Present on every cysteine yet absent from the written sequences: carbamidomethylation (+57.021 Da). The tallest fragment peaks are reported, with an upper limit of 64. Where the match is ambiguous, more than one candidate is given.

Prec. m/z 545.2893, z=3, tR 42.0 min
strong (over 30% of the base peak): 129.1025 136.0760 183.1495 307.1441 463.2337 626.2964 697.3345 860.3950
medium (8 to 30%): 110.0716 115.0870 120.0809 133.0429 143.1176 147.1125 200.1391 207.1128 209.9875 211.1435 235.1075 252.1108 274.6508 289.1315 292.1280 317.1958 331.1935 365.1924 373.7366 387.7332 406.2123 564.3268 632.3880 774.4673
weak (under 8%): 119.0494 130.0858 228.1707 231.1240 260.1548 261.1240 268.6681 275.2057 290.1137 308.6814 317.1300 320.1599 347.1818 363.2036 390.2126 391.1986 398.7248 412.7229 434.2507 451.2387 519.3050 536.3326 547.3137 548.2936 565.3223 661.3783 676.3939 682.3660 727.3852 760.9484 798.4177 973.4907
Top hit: AKHNLPIYAYGVCK
Est. probability: 0.99
Runners-up: none
Molecular formula: C75H116N20O19S | Precursor mass error: +0.9 ppm | Backbone bonds with an ion: 11 of 13 | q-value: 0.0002 | Protein's organism: Clostridioides difficile | Order not fixed by the main ion series: A1-K2, H3-N4
Ions assigned: 147.1125: y1 | 307.1441: y2 | 406.2123: y3 | 463.2337: y4 | 626.2964: y5 | 697.3345: y6 | 860.3950: y7 | 973.4907: y8 | 200.1391: b2 | 451.2387: b4 | 564.3268: b5 | 661.3783: b6 | 331.1935: b6(2+) | 774.4673: b7 | 387.7332: b7(2+) | 129.1025: y1-H2O | 130.0858: y1-NH3 | 289.1315: y2-H2O | 290.1137: y2-NH3 | 536.3326: a5 | 183.1495: internal LP-CO | 207.1128: internal YA-CO | 211.1435: internal LP | 235.1075: internal YA | 252.1108: internal HN | 292.1280: internal AYG | 317.1300: internal GVC | 320.1599: internal YGV | 365.1924: internal HNL | 391.1986: internal AYGV | 110.0716: immonium H | 133.0429: immonium C(cam) | 136.0760: immonium Y

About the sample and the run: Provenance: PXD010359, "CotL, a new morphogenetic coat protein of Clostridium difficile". Species sampled: Clostridioides difficile 630. Sample conditions: strain: 630; material: spores; extract: total spore proteins, urea 8 M. Digestion enzyme: trypsin. Spectra were recorded on Q Exactive HF using HCD fragmentation.